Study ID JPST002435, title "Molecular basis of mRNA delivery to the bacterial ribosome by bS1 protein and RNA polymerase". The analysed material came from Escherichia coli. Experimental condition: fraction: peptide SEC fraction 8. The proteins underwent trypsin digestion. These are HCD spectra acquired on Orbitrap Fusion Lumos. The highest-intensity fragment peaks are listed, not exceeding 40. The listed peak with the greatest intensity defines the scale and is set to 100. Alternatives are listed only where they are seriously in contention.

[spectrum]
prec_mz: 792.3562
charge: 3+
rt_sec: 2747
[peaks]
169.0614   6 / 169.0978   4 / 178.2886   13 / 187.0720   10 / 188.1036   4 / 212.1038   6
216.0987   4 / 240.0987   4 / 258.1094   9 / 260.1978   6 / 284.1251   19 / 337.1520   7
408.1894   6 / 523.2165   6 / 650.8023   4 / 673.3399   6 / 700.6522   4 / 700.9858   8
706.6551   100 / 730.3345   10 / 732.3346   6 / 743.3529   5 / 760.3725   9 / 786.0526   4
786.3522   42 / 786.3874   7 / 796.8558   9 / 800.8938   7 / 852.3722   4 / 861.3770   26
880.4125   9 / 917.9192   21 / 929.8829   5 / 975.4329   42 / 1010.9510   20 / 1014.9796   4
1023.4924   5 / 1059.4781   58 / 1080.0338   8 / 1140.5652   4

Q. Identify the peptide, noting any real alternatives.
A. EGAPADLEEYC[+57.0215]FIHC[+57.0215]HGELK (0.99)

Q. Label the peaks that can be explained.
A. 260.1978 -> y2, 743.3529 -> y6, 880.4125 -> y7, 1140.5652 -> y9, 650.8023 -> y10 2+, 732.3346 -> y11 2+, 796.8558 -> y12 2+, 861.3770 -> y13 2+, 917.9192 -> y14 2+, 975.4329 -> y15 2+, 1010.9510 -> y16 2+, 1059.4781 -> y17 2+, 706.6551 -> y17 3+, 730.3345 -> y18 3+, 187.0720 -> b2, 258.1094 -> b3, 852.3722 -> y13-H2O 2+, 169.0614 -> b2-H2O, 240.0987 -> b3-H2O, 337.1520 -> b4-H2O, 408.1894 -> b5-H2O, 523.2165 -> b6-H2O, 786.3522 -> precursor-H2O 3+, 169.0978 -> internal AP, 284.1251 -> internal PAD